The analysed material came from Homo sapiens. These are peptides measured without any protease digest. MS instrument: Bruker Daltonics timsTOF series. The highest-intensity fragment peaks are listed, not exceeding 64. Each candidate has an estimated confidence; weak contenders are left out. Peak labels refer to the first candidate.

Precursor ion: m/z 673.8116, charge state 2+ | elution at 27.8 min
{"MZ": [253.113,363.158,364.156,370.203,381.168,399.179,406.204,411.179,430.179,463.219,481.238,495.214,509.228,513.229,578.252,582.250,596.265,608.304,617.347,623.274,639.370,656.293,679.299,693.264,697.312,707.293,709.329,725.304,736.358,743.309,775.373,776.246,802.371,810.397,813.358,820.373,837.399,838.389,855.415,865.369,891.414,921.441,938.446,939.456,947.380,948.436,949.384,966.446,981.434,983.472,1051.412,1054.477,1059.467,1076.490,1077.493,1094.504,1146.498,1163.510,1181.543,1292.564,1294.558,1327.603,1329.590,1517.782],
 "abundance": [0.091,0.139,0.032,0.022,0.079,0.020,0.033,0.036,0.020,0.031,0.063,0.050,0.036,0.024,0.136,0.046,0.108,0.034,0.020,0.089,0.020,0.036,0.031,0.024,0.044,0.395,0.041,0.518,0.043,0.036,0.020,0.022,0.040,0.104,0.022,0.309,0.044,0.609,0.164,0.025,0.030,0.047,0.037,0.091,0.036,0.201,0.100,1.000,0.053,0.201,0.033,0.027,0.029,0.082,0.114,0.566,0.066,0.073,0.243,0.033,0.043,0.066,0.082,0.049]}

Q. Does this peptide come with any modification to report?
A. No modification to report.

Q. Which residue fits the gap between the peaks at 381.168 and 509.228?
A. Gap of 128.060 observed, consistent with residue mass 128.059 for glutamine (Q).

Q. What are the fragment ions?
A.
253.113 y2
381.168 y3
509.228 y4
481.238 b4
596.265 b5
725.304 b6
363.158 b6++
838.389 b7
966.446 b8
1094.504 b9
1181.543 b10
463.219 b4-H2O
578.252 b5-H2O
707.293 b6-H2O
820.373 b7-H2O
948.436 b8-H2O
1076.490 b9-H2O
1077.493 b9-NH3
1163.510 b10-H2O
697.312 a6
810.397 a7
938.446 a8
370.203 int LQQ
495.214 int IHDE

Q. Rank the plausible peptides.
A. {"ETIHDELQQSF": 0.99}

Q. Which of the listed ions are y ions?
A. y2, y3 and y4.

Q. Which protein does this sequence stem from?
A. DNA primase small subunit (PRIM1, P49642), residues 249 to 259.

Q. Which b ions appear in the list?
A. b4, b5, b6, b7, b8, b9 and b10.